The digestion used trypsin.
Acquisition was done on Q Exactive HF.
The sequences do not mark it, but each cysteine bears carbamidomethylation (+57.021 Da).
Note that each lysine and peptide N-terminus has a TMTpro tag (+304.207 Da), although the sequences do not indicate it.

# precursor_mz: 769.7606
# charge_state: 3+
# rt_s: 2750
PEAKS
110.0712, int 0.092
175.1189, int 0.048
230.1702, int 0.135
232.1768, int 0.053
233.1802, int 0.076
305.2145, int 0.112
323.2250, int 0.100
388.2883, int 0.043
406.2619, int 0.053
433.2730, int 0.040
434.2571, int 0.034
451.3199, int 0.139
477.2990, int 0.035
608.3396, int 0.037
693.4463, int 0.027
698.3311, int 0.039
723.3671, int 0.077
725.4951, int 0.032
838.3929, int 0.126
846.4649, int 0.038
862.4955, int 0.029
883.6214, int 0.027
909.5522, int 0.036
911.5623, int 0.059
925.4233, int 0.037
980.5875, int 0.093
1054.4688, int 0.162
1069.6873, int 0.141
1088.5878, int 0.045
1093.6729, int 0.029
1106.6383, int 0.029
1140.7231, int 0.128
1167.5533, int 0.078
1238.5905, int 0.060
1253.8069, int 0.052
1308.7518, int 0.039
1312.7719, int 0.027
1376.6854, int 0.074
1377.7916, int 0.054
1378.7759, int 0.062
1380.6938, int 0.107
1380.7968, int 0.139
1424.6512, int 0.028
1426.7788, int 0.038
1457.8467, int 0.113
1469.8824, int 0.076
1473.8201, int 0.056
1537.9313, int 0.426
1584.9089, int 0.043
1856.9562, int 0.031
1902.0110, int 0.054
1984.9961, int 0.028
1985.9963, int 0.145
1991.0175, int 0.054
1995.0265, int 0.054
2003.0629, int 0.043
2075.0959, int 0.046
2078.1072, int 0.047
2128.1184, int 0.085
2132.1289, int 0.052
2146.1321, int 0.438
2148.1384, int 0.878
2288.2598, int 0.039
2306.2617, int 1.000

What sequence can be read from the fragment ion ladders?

The neutral mass of the precursor (m/z 769.7606, 3+) is 2306.260 Da.

y series from the C-terminal end, starting value H2O + H+ (19.018):
y1 451.3199: +432.3021 = K(+304.21)
y2 883.6214: +432.3015 = K(+304.21)
y? 1069.6873: +186.0659 = a mass that would fit W, or A + D, or E + G
y? 1140.7231: +71.0358 = A
y? 1253.8069: +113.0838 = L/I
y? 1469.8824: +216.0755 = a mass that would fit D + T, or E + S
y? 1584.9089: +115.0265 = tentatively D
y? 1902.0110: +317.1021 = a mass that would fit M + W
The gap from the last y ion to the whole peptide (MH+) is 405.26, which corresponds to T with the terminal +304.21

From the N-terminus, the b series, with one proton (1.007) as its origin:
b1 406.2619: +405.2546 = T with the terminal +304.21
b2 477.2990: +71.0371 = A
b3 608.3396: +131.0406 = M
b4 723.3671: +115.0275 = D
b5 838.3929: +115.0258 = tentatively D
b6 925.4233: +87.0304 = S
b7 1054.4688: +129.0455 = E
b8 1167.5533: +113.0845 = L/I
b9 1238.5905: +71.0372 = A
b? 1424.6512: +186.0607 = a mass that would fit W, or A + D, or E + G
b? 1856.9562: +432.3050 = K(+304.21)
Interval from the last b ion to the full peptide (MH+ less H2O): 432.30 = K(+304.21)

Sequence with mass gaps: TAMD<115.0258>SELA<186.0607>KK. Each L may be isoleucine.

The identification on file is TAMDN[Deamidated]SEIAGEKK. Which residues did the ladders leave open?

- N[Deamidated]: calculated 115.027, observed 115.0258
- GE: calculated 186.064, observed 186.0607
Its calculated mass is 2306.261 Da, and the precursor gives 2306.260.

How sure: near certain, 99%
Fragment annotation: 305.2145 is cleaved tag, 406.2619 is b1, 451.3199 is y1, 477.2990 is b2, 608.3396 is b3, 723.3671 is b4, 838.3929 is b5, 883.6214 is y2, 925.4233 is b6, 1054.4688 is b7, 1069.6873 is y4, 1140.7231 is y5, 1167.5533 is b8, 1238.5905 is b9, 1253.8069 is y6, 1424.6512 is b11, 1469.8824 is y8, 1584.9089 is y9, 1856.9562 is b12, 1902.0110 is y12